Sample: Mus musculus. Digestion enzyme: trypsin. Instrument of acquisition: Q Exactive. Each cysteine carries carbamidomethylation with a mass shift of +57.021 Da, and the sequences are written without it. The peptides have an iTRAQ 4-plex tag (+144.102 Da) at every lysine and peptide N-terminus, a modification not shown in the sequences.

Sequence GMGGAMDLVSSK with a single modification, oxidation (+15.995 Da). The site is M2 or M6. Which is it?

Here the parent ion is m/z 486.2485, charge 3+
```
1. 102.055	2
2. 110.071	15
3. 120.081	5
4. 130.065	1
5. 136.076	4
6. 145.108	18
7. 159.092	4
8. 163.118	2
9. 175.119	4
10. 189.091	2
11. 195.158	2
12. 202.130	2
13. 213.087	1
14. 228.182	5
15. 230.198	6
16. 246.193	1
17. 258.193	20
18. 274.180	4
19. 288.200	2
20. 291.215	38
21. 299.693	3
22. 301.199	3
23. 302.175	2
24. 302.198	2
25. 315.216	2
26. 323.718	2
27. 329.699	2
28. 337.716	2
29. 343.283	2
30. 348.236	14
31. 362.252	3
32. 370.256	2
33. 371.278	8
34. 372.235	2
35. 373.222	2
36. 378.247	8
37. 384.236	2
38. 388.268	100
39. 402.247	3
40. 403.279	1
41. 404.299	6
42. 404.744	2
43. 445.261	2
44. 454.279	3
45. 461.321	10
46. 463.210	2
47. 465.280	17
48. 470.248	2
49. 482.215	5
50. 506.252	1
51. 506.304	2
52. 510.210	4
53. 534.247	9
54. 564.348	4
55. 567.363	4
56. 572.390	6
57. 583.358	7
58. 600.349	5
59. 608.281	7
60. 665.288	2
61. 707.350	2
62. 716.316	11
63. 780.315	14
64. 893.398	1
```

Fits M2, not M6: b4 at 463.210 and b5 at 534.247. The site of modification is M2; the peptide is GM(+15.99)GGAMDLVSSK.

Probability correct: 99%
Peaks accounted for:
  145.108 intact tag
  202.130 b1
  291.215 y1
  378.247 y2
  463.210 b4
  465.280 y3
  470.248 b5-CH4SO
  506.252 a5
  534.247 b5
  564.348 y4
  665.288 b6
  716.316 b7-CH4SO
  780.315 b7
  893.398 b8